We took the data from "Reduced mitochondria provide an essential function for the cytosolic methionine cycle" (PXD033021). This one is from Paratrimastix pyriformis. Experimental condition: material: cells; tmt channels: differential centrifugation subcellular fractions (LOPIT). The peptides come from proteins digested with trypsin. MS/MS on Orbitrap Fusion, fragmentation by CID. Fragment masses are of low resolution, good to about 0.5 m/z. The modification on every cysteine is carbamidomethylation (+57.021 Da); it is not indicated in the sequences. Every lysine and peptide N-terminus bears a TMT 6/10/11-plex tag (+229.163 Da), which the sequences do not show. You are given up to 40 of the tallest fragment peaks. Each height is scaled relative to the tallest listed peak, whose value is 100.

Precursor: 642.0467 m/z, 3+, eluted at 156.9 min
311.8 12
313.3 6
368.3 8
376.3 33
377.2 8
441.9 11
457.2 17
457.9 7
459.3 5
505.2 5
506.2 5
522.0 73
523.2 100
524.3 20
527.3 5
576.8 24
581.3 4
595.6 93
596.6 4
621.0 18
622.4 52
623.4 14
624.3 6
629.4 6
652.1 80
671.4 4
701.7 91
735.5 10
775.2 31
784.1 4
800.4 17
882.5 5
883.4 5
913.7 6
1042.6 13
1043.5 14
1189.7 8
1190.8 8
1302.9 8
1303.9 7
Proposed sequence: LSLQEIEFLVM[Oxidation]K
Estimated confidence: firm, 99%
Calculated mass: 1923.1157 Da | Share of listed intensity explained: 86% | Backbone bonds with an ion: 8 of 11 | Organism: Paratrimastix pyriformis | Observed mass: 1923.118 Da | Order not shown by the fragments: L1-Q4
Annotation: 523.2 -> y2; 595.6 -> b8²⁺; 701.7 -> b10²⁺; 652.1 -> b9²⁺; 522.0 -> b7²⁺; 622.4 -> y3; 376.3 -> y1; 775.2 -> b11²⁺; 524.3 -> y2 isotope; 457.2 -> b6²⁺; 800.4 -> b5; 623.4 -> y3 isotope; 1042.6 -> b7; 311.8 -> y3²⁺; 441.9 -> y5²⁺; 735.5 -> y4; 1189.7 -> b8; 368.3 -> y4²⁺; 1302.9 -> b9; 377.2 -> y1 isotope; 1303.9 -> b9 isotope; 913.7 -> b6; 882.5 -> y5; 505.2 -> y2-H2O; 671.4 -> b4